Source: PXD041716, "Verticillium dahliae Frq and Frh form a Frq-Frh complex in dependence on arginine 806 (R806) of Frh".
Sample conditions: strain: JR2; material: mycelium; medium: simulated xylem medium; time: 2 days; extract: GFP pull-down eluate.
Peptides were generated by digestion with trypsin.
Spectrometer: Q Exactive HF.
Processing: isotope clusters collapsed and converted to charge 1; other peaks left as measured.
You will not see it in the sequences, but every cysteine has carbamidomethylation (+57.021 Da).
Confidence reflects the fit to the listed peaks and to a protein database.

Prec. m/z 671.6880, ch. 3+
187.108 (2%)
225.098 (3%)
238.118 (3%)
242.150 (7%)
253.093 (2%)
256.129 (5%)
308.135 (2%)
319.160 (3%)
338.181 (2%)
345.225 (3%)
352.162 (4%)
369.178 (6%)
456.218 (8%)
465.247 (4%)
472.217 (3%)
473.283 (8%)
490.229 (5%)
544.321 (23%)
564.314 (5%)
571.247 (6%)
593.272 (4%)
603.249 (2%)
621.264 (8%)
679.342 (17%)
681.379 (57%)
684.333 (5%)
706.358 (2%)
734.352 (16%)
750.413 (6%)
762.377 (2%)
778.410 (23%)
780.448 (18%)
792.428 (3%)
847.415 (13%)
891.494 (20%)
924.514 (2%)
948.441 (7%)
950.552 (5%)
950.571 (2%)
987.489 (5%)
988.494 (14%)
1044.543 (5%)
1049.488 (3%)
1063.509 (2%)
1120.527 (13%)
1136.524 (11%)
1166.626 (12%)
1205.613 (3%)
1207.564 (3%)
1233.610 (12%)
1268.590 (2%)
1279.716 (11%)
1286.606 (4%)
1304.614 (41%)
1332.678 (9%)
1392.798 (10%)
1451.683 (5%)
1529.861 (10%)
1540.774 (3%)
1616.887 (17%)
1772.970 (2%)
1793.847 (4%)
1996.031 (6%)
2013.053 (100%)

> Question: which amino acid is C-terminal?
Arginine (R)

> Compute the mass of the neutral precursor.
2012.042 Da. Working: subtract the proton mass 1.00728 from the m/z, then multiply by 3.

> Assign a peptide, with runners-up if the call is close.
[Gln->pyro-Glu]-QEGVSHLLSEGLVHAQGLR (0.99)

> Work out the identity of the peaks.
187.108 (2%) internal VS
225.098 (3%) internal SH
238.118 (3%) n/a
242.150 (7%) n/a
253.093 (2%) n/a
256.129 (5%) n/a
308.135 (2%) n/a
319.160 (3%) n/a
338.181 (2%) internal SHL
345.225 (3%) y3
352.162 (4%) n/a
369.178 (6%) n/a
456.218 (8%) n/a
465.247 (4%) n/a
472.217 (3%) n/a
473.283 (8%) y4
490.229 (5%) n/a
544.321 (23%) y5
564.314 (5%) n/a
571.247 (6%) n/a
593.272 (4%) a6
603.249 (2%) b6-H2O
621.264 (8%) b6
679.342 (17%) n/a
681.379 (57%) y6
684.333 (5%) n/a
706.358 (2%) n/a
734.352 (16%) b7
750.413 (6%) n/a
762.377 (2%) b15-NH3++
778.410 (23%) n/a
780.448 (18%) y7
792.428 (3%) n/a
847.415 (13%) n/a
891.494 (20%) n/a
924.514 (2%) n/a
948.441 (7%) n/a
950.552 (5%) y9
950.571 (2%) n/a
987.489 (5%) n/a
988.494 (14%) n/a
1044.543 (5%) n/a
1049.488 (3%) n/a
1063.509 (2%) b10
1120.527 (13%) b11
1136.524 (11%) n/a
1166.626 (12%) y11
1205.613 (3%) a12
1207.564 (3%) n/a
1233.610 (12%) b12
1268.590 (2%) n/a
1279.716 (11%) y12
1286.606 (4%) n/a
1304.614 (41%) n/a
1332.678 (9%) b13
1392.798 (10%) y13
1451.683 (5%) n/a
1529.861 (10%) y14
1540.774 (3%) b15
1616.887 (17%) y15
1772.970 (2%) y17
1793.847 (4%) n/a
1996.031 (6%) n/a
2013.053 (100%) prec

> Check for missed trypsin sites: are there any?
It has none.

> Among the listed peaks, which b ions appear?
b6, b7, b10, b11, b12, b13 and b15.